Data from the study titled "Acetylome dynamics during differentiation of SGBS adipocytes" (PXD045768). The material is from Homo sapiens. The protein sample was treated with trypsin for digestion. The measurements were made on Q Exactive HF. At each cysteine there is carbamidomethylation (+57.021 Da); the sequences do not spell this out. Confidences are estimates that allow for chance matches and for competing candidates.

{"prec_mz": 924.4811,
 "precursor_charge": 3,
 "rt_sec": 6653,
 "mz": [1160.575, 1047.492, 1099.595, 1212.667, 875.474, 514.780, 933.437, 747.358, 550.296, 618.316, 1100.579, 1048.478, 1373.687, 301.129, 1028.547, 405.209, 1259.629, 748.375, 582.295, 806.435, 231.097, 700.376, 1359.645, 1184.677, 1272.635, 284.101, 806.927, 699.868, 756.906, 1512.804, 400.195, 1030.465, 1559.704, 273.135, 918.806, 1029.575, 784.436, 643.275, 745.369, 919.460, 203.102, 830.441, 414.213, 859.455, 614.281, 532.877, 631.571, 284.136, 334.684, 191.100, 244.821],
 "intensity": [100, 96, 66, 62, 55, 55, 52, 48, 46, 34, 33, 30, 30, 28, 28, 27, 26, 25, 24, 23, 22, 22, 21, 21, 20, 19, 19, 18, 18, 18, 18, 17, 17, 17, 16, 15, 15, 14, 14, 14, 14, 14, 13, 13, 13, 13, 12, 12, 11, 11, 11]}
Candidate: NVRPDYLK(+42.01)AIWNVINWENVTER
Probability: 99%
Modifications: acetylation on K8
Formula: C126H191N35O36
Monoisotopic mass: 2770.4191 Da
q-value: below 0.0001
Neutral mass: 2770.421 Da
Order not shown by the fragments: N1-D5, L7-K8, N18-V19, T20-R22
Labelled peaks: 405.209 -> y3 | 618.316 -> y5 | 747.358 -> y6 | 933.437 -> y7 | 1047.492 -> y8 | 1160.575 -> y9 | 1259.629 -> y10 | 1373.687 -> y11 | 582.295 -> b5 | 745.369 -> b6 | 1028.547 -> b8 | 514.780 -> b8(2+) | 1099.595 -> b9 | 550.296 -> b9(2+) | 1212.667 -> b10 | 699.868 -> b11(2+) | 1512.804 -> b12 | 756.906 -> b12(2+) | 806.435 -> b13(2+) | 1030.465 -> y8-17 | 748.375 -> b12-17(2+) | 1184.677 -> a10 | 918.806 -> precursor-17(3+) | 203.102 -> int(TE-28) | 231.097 -> int(TE) | 273.135 -> int(WN-28) | 301.129 -> int(WN) | 400.195 -> int(WNV) | 414.213 -> int(IWN) | 700.376 -> b11(2+) M+1